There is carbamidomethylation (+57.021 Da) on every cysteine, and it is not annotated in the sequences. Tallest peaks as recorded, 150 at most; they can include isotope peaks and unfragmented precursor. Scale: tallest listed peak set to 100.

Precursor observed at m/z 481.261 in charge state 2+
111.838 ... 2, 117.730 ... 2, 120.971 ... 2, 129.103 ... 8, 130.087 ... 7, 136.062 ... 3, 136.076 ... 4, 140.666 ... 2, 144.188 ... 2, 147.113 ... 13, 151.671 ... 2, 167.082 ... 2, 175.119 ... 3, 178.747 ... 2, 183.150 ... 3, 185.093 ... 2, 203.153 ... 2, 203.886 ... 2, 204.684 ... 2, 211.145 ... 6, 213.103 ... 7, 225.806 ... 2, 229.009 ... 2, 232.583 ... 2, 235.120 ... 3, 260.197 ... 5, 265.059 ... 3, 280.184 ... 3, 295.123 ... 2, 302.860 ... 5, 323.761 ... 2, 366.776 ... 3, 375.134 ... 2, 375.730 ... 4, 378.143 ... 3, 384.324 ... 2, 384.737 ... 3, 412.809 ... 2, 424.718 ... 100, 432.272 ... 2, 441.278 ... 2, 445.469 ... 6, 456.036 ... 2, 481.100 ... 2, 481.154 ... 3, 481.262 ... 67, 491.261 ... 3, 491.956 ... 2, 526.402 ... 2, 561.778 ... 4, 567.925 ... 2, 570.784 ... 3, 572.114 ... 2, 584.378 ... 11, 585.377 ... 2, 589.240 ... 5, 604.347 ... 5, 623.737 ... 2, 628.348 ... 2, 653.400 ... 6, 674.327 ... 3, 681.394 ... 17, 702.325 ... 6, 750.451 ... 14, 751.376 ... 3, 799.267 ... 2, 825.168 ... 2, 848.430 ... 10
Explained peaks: 147.113 y1 +K, 260.197 y2 +L, 584.378 y5 +PNI, 751.376 y6 +S(ph), 848.430 y7 +P, 424.718 y7²⁺, 211.145 b2 +IP, 378.143 b3 +S(ph), 589.240 b5 +PN, 702.325 b6 +I, 129.103 y1-H2O, 130.087 y1-NH3, 653.400 y6-H3PO4, 750.451 y7-H3PO4, 375.730 y7-H3PO4²⁺, 491.261 b5-H3PO4, 604.347 b6-H3PO4, 183.150 a2, 674.327 a6, 432.272 prec-H3PO4²⁺, 481.262 prec²⁺, 265.059 int PS(ph), 585.377 y5 M+1
Interpretation: IPS(ph)PNILK
Estimated confidence: very high, 99%
Formula: C41H73N10O14P
Share of listed intensity explained: 68%
Protein match: Zinc finger protein 318 (ZNF318, Q5VUA4)
Position in protein: 2099-2106
Species: Homo sapiens
Precursor neutral mass: 960.507 Da

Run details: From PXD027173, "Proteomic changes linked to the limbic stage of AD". This sample is of Homo sapiens origin. Protein cleavage by trypsin. The spectra come from Q Exactive HF, and fragmentation was by HCD.